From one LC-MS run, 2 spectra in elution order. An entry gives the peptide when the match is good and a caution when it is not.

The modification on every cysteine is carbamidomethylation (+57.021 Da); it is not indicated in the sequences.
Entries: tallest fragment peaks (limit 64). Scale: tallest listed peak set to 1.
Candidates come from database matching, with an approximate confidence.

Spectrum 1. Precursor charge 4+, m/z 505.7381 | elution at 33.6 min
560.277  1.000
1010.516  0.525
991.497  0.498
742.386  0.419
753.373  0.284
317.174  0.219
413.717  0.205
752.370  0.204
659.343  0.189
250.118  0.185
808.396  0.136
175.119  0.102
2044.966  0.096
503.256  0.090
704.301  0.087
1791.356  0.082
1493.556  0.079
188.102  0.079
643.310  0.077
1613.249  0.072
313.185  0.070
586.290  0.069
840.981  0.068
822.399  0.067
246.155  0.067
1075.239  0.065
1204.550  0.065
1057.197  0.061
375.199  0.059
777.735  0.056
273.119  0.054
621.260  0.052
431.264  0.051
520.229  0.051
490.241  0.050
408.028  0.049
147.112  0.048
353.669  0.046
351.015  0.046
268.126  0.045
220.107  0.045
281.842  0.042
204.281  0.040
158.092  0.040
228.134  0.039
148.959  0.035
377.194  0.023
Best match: no confident match

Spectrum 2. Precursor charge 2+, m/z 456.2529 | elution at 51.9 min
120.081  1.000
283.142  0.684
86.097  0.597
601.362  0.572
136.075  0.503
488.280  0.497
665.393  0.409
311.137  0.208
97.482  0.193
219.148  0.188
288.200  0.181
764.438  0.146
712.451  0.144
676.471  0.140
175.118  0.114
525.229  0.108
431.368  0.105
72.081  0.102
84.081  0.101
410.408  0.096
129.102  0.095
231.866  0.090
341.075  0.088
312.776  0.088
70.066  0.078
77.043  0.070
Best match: FYIAELR [85%]
Monoisotopic mass: 910.4913 Da; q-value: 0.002; Protein: Uncharacterized protein (GSPATT00003363001, A0DZC7); Residues whose order the peaks leave open: F1-Y2, A4-E5
Explained peaks:
175.12: y1
288.20: y2
488.28: y4
601.36: y5
311.14: b2
283.14: a2
86.10: L/I immonium
120.08: F immonium
136.08: Y immonium

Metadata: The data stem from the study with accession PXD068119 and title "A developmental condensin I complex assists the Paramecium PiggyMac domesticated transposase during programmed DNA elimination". Organism: Paramecium tetraurelia. enzyme=trypsin. What were the spectra measured on? timsTOF Pro 2.